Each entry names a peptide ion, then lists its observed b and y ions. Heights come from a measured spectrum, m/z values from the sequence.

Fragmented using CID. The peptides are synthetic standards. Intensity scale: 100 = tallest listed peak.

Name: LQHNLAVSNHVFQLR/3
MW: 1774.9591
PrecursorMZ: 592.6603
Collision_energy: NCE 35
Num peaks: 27
242.150 6 b2
379.209 4 b3
400.232 5 y6^2
416.262 2 y3
457.254 2 y7^2
493.252 2 b4
500.770 5 y8^2
550.304 6 y9^2
557.791 10 b10^2
563.330 19 y4
585.823 5 y10^2
606.336 2 b5
607.325 6 b11^2
642.365 8 y11^2
662.398 12 y5
677.373 2 b6
680.860 2 b12^2
699.386 25 y12^2
744.889 1 b13^2
767.916 100 y13^2
776.441 5 b7
799.457 2 y6
801.431 2 b14^2
913.500 1 y7
977.516 1 b9
1000.532 3 y8
1099.601 1 y9

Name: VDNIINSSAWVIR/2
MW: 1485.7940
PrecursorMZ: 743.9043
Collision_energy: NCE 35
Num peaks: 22
288.203 16 y2
329.146 14 b3
387.271 28 y3
442.230 35 b4
523.293 2 y9^2
555.314 34 b5
573.351 41 y4
636.857 12 y11^2
644.388 24 y5
669.357 13 b6
694.370 3 y12^2
731.420 28 y6
756.389 4 b7
818.452 37 y7
843.421 4 b8
914.458 23 b9
932.495 100 y8
1045.579 98 y9
1100.537 16 b10
1158.663 6 y10
1199.605 14 b11
1312.690 12 b12

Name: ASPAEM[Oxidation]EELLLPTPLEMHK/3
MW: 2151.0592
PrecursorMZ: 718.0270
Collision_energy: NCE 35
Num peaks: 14
476.750 53 y8^2
533.292 11 y9^2
544.255 11 y4
589.834 11 y10^2
646.376 11 y11^2
754.392 16 y6
848.936 11 y14^2
913.457 16 y15^2
948.976 11 y16^2
952.492 79 y8
974.414 11 b9
997.502 100 y17^2
1087.498 16 b10
1200.582 5 b11

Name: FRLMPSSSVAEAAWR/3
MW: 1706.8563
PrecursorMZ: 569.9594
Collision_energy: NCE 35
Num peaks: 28
175.119 3 y1
352.180 11 y6^2
361.198 42 y2
401.714 5 y7^2
410.213 2 b7^2
432.235 42 y3
445.230 3 y8^2
453.729 8 b8^2
488.746 1 y9^2
503.272 100 y4
538.781 46 b10^2
548.301 11 b4
580.788 3 y11^2
603.303 32 b11^2
632.315 45 y5
638.821 35 b12^2
645.354 2 b5
646.309 2 y12^2
674.340 41 b13^2
703.352 95 y6
732.386 2 b6
767.380 25 b14^2
802.421 4 y7
819.418 2 b7
889.453 3 y8
906.450 6 b8
1005.519 8 b9
1076.556 2 b10

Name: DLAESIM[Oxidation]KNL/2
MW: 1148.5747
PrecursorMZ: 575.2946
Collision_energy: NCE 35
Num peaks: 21
229.118 19 b2
246.145 3 y2
300.155 9 b3
361.199 4 y6^2
374.240 5 y3
425.721 4 y7^2
429.198 12 b4
452.726 11 b8^2
461.239 10 y8^2
509.747 100 b9^2
516.230 11 b5
517.781 10 y9^2
521.275 9 y4
629.314 9 b6
634.359 6 y5
721.391 18 y6
776.349 9 b7
850.434 12 y7
904.444 22 b8
921.471 21 y8
1018.487 22 b9

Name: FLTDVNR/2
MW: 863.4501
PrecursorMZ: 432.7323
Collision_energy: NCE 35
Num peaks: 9
261.160 41 b2
289.162 2 y2
302.656 1 y5^2
362.207 6 b3
388.230 5 y3
477.234 3 b4
503.257 9 y4
604.305 100 y5
717.389 2 y6

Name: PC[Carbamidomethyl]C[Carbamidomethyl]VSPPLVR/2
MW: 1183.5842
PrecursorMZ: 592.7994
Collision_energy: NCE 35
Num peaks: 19
175.119 4 y1
258.091 32 b2
274.187 2 y2
384.242 1 y7^2
387.271 2 y3
418.121 32 b3
464.258 3 y8^2
484.324 9 y4
517.190 34 b4
544.273 26 y9^2
581.377 83 y5
604.222 12 b5
668.409 100 y6
701.275 5 b6
767.477 48 y7
911.411 6 b8
927.508 95 y8
1010.480 10 b9
1087.539 7 y9